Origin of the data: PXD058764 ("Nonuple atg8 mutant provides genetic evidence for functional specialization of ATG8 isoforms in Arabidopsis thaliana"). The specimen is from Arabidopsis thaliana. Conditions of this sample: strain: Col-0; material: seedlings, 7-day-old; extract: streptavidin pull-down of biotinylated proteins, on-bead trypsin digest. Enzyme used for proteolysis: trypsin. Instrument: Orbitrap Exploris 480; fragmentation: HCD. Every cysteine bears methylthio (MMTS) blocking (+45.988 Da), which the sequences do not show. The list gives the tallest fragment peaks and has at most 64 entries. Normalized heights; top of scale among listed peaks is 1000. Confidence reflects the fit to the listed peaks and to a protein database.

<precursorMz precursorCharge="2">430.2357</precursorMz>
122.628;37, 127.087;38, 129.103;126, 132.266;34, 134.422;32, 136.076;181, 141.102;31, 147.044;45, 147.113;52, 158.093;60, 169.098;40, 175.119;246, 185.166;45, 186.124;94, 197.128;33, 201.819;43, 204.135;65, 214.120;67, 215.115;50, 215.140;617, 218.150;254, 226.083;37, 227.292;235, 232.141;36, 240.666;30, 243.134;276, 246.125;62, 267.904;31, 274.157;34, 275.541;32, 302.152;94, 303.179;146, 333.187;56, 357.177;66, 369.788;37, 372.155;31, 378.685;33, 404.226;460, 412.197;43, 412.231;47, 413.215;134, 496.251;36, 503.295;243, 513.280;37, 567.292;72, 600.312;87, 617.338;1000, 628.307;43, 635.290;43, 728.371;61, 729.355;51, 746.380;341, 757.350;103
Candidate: LENVTAGR
Probability correct: 99%
Alternative assignments: none
Matched intensity: 63%
Peak assignments: 617.338 = y6, 215.140 = a2, 404.226 = y4, 746.380 = y7, 243.134 = b2, 175.119 = y1, 503.295 = y5, 303.179 = y3, 186.124 = internal NV-CO, 600.312 = y6-NH3, 214.120 = internal NV, 357.177 = b3, 728.371 = y7-H2O, 158.093 = y1-NH3, 729.355 = y7-NH3, 215.115 = y2-NH3, 232.141 = y2